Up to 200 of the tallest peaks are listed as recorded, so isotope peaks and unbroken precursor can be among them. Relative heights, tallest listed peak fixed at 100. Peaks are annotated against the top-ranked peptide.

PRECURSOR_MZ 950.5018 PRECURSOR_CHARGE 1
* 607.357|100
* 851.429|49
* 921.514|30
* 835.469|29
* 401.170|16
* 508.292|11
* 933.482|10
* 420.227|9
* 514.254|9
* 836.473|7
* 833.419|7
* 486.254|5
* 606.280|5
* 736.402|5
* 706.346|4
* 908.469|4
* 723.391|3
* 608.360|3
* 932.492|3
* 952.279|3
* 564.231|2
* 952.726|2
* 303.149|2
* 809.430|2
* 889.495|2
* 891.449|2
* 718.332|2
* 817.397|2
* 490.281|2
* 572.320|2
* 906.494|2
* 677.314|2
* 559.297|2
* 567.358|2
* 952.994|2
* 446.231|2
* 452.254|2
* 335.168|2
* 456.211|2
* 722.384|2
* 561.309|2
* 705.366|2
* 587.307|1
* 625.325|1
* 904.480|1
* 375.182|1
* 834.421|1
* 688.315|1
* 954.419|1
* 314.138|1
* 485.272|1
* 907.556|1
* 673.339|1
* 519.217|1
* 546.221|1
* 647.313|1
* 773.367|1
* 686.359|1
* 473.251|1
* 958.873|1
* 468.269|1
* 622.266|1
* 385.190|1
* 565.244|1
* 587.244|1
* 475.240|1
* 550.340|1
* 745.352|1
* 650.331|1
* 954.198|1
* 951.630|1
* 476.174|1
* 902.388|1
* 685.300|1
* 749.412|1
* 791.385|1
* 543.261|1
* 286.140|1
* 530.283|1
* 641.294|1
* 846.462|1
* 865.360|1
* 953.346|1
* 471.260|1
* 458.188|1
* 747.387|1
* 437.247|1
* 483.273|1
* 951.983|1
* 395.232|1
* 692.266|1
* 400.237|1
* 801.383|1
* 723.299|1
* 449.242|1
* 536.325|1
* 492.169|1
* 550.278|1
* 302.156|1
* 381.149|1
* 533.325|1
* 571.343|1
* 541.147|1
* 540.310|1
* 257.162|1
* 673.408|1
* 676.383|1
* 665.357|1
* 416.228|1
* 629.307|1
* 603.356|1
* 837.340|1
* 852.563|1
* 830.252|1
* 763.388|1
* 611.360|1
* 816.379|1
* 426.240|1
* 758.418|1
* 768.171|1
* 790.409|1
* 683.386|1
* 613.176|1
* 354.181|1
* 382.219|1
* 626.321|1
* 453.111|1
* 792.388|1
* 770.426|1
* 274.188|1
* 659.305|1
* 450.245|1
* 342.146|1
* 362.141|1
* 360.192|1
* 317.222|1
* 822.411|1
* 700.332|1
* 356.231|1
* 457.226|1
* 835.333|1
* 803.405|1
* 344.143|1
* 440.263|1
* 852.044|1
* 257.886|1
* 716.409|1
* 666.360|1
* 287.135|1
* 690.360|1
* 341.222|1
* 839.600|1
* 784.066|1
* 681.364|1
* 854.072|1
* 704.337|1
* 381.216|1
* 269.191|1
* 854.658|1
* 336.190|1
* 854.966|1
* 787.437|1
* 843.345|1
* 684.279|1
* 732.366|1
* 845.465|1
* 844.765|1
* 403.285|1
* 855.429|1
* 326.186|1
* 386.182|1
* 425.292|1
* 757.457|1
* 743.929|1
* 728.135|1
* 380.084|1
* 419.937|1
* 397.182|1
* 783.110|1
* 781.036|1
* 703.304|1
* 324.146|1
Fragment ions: 607.357 -> y5 | 835.469 -> y7 | 401.170 -> b4 | 933.482 -> prec-NH3 | 514.254 -> b5 | 836.473 -> y7 13C | 833.419 -> b7 | 486.254 -> a5 | 608.360 -> y5 13C | 932.492 -> prec-H2O | 490.281 -> internal GIYR | 677.314 -> b6 | 722.384 -> y6 | 705.366 -> y6-NH3 | 834.421 -> b7 13C | 550.340 -> y4 | 286.140 -> internal IDG | 437.247 -> y3 | 816.379 -> b7-NH3 | 274.188 -> y2 | 659.305 -> b6-H2O | 344.143 -> b3
Proposed peptide: DIDGIYRV, 99%
Calculated mass: 949.4869 Da | Organism: Homo sapiens

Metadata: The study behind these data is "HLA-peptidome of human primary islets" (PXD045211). The sample derives from Homo sapiens. The sample: material: pancreatic islets; clinical group: non-diabetic donor; treatment: none (untreated); extract: HLA class I-bound peptides (W6/32 immunoprecipitation). No protease was used to prepare these peptides. MS used: timsTOF SCP.